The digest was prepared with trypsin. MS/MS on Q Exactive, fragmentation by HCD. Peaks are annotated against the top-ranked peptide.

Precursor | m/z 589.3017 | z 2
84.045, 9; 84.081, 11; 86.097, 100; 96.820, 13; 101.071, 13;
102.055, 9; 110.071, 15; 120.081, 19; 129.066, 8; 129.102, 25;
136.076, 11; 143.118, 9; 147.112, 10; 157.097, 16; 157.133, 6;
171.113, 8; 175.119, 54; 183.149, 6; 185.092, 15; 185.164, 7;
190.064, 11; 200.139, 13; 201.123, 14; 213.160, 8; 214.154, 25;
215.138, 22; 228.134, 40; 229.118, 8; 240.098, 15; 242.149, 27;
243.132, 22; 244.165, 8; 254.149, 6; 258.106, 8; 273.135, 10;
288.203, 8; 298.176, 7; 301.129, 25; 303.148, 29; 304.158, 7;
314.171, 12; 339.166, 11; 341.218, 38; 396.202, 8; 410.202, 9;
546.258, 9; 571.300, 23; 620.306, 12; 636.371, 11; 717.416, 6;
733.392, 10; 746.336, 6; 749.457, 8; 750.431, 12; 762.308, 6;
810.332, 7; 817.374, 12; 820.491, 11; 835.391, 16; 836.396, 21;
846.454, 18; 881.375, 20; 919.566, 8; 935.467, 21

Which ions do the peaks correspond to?
y1 at 147.112, y2 at 244.165, y6 at 620.306, y7 at 733.392, y9 at 935.467, b2 at 243.132, b3 at 314.171, y1-H2O at 129.102, y5-NH3 at 546.258, a2 at 215.138, imm(E-H2O) at 84.045, imm(K-NH3) at 84.081, imm(L/I) at 86.097, imm(E) at 102.055

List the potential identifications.
IEAMIGSMTPK
Probability correct: 99%

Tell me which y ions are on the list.
y1, y2, y6, y7 and y9.